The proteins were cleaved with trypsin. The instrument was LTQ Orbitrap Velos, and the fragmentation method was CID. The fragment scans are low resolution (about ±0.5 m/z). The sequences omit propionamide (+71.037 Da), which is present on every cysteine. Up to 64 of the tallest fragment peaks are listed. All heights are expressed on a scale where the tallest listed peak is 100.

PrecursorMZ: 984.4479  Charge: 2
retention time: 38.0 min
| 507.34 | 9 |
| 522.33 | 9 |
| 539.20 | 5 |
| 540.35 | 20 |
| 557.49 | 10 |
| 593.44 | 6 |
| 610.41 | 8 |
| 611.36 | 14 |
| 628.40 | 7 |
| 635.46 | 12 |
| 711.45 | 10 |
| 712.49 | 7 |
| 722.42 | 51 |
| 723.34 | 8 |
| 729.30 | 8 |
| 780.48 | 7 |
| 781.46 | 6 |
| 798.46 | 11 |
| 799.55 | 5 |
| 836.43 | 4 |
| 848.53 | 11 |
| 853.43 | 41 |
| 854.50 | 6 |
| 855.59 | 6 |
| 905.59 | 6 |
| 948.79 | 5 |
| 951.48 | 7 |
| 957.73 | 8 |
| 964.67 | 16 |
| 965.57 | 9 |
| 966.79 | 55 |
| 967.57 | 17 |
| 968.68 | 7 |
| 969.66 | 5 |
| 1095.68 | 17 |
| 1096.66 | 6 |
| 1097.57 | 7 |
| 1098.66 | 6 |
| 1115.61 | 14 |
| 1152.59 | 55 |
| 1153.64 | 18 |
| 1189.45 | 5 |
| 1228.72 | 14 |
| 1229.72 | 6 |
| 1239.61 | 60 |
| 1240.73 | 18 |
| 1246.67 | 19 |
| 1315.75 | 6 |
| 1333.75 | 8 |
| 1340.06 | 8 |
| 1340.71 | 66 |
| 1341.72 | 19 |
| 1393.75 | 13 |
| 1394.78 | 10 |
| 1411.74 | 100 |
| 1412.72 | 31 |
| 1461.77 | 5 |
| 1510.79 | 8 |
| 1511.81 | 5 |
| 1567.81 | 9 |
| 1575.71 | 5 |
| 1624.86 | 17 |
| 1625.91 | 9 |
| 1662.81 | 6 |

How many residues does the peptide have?
20 residues.

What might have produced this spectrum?
ASNAGGVATSGLEMSQNSMR
Match probability: 99%

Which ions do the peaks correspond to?
507.34 y4, 539.20 b7-H2O, 540.35 b7-NH3, 557.49 b7, 610.41 b8-H2O, 611.36 b8-NH3, 628.40 b8, 635.46 y5, 711.45 b9-H2O, 722.42 y6, 723.34 y6 isotope, 729.30 b9, 798.46 b10-H2O, 836.43 y7-NH3, 848.53 y17++, 853.43 y7, 854.50 y7 isotope, 905.59 y18++, 1095.68 y9, 1096.66 y9 isotope, 1097.57 b13-H2O, 1115.61 b13, 1152.59 y10, 1153.64 y10 isotope, 1228.72 b14-H2O, 1239.61 y11, 1240.73 y11 isotope, 1246.67 b14, 1315.75 b15-H2O, 1333.75 b15, 1340.71 y12, 1341.72 y12 isotope, 1393.75 y13-H2O, 1394.78 y13-H2O isotope, 1411.74 y13, 1412.72 y13 isotope, 1461.77 b16, 1510.79 y14, 1511.81 y14 isotope, 1567.81 y15, 1575.71 b17, 1624.86 y16, 1625.91 y16 isotope, 1662.81 b18

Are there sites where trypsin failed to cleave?
No site was missed.

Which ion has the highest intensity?
Ion: y13. m/z: 1411.74. Corresponds to the last 13 residues (ATSGLEMSQNSMR), charge 1+.